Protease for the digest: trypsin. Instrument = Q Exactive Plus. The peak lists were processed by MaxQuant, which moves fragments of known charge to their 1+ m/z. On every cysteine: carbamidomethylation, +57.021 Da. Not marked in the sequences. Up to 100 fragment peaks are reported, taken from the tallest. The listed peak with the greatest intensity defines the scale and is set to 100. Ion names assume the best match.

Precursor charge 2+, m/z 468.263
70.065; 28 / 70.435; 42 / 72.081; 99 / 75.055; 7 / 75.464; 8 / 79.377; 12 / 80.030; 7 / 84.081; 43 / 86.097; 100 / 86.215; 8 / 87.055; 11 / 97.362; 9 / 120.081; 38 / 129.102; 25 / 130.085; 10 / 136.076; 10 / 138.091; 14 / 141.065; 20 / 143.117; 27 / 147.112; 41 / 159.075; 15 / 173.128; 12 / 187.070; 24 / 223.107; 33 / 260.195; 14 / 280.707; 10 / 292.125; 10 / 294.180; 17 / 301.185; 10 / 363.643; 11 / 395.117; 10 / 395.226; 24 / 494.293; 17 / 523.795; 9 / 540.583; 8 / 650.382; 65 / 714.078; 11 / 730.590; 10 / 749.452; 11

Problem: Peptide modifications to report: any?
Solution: None to report.

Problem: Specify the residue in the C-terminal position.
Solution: That is lysine (K).

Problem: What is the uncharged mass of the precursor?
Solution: 934.511 Da, found by subtracting 1.00728 from the m/z and multiplying the difference by 2.

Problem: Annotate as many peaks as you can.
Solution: y1 147.112, y2 294.180, y3 395.226, y4 494.293, y6 650.382, y7 749.452, b2 187.070, y1-H2O 129.102, y1-NH3 130.085, a2 159.075, imm V 72.081, imm K-NH3 84.081, imm F 120.081

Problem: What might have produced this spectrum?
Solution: ADVGVVTFK
Match probability: 99%

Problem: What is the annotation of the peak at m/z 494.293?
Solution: The peak at m/z 494.293 is assigned to y4, which represents the last 4 residues (VTFK), charge 1+.